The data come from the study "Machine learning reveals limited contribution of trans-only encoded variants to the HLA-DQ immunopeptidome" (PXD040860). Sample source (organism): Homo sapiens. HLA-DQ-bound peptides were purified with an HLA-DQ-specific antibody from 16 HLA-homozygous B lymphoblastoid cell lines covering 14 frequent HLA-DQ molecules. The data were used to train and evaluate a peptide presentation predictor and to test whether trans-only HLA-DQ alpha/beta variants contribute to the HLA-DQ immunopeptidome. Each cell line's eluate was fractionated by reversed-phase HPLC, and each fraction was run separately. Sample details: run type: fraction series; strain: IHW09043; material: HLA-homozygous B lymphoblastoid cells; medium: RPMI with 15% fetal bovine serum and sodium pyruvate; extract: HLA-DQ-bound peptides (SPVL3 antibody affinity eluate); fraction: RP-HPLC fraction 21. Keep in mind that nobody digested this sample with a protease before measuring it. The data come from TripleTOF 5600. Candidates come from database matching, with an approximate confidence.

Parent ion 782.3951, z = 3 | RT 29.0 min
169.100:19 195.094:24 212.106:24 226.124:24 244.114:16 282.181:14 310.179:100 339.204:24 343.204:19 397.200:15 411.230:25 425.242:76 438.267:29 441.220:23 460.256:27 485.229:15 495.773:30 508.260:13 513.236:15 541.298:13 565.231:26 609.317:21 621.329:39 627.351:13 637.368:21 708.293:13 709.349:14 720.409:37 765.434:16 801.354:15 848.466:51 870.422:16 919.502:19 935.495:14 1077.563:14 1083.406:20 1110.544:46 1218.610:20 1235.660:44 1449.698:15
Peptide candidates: {"NPAPQIVQAASSAPALETDSSPPP": "90%"}
Modified residues: none; Formula: C101H161N27O37; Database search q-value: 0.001; Protein's organism: Homo sapiens; Measured neutral mass: 2344.163 Da; Residues the ladder does not order: N1-P2, A3-Q5, A10-S11, S12-A13, P14-S21
Assigned peaks: 310.179 (y3), 1110.544 (y11), 212.106 (b2), 508.260 (b5), 621.329 (b6), 720.409 (b7), 848.466 (b8), 919.502 (b9), 1077.563 (b11), 1235.660 (b13), 1218.610 (b13-NH3), 169.100 (internal-PA), 282.181 (internal-PAL), 339.204 (internal-PQI), 411.230 (internal-PALE), 637.368 (internal-PQIVQA)